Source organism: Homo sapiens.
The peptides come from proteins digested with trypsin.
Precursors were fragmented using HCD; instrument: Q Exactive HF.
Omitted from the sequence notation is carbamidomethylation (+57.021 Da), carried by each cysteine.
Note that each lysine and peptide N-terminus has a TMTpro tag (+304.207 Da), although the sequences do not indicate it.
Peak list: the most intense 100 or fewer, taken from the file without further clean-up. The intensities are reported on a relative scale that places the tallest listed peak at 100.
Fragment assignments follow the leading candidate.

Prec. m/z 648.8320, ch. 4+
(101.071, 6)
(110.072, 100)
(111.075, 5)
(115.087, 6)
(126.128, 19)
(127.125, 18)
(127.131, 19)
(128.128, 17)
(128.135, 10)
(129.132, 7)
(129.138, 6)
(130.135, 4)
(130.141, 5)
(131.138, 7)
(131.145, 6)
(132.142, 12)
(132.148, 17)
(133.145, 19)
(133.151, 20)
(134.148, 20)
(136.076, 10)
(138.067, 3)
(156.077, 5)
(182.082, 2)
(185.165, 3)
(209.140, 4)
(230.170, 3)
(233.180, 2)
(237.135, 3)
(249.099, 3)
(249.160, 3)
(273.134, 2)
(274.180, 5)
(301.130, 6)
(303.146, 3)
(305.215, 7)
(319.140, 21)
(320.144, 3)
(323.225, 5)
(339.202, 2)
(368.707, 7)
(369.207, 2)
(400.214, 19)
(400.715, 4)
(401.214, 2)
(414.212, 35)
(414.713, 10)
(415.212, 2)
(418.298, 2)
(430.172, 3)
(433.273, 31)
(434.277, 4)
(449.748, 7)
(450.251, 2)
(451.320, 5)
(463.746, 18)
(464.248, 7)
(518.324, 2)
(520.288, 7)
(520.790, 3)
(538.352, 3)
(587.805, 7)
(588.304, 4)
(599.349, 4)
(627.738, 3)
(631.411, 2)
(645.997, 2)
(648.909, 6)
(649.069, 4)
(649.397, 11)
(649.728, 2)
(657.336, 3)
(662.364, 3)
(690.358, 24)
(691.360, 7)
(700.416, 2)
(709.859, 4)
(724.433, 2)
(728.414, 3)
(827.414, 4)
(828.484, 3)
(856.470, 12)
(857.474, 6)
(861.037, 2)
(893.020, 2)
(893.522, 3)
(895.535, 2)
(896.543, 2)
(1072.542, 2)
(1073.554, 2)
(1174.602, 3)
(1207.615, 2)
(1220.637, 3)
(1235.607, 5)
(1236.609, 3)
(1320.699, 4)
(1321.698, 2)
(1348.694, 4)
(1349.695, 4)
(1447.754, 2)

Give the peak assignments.
101.07 immonium Q, 110.07 immonium H, 111.08 immonium H 13C, 126.13 tag reporter, 127.13 tag reporter, 127.13 tag reporter, 128.13 tag reporter, 128.14 tag reporter, 129.13 tag reporter, 129.14 tag reporter, 130.14 tag reporter, 130.14 tag reporter, 131.14 tag reporter, 131.15 tag reporter, 132.14 tag reporter, 132.15 tag reporter, 133.15 tag reporter, 133.15 tag reporter, 134.15 tag reporter, 136.08 immonium Y, 182.08 y1+, 209.14 int HV-CO, 237.14 int HV, 301.13 y2-H2O+, 305.22 cleaved tag, 319.14 y2+, 320.14 y2+ 13C, 339.20 int PLQ, 414.21 b4++, 414.71 b4++ 13C, 415.21 b4++ 13C2, 430.17 y3-NH3+, 433.27 b1+, 434.28 b1+ 13C, 463.75 b5++, 464.25 b5++ 13C, 520.29 b6++, 520.79 b6++ 13C, 587.81 y9++, 588.30 y9++ 13C, 646.00 b13+++, 657.34 y5+, 662.36 a3+, 690.36 b3+, 691.36 b3+ 13C, 709.86 b9++, 827.41 b4+, 1073.55 b15++, 1174.60 y9+

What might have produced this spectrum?
QPCHVIYTDYRPTPLQHY, near certain, 99%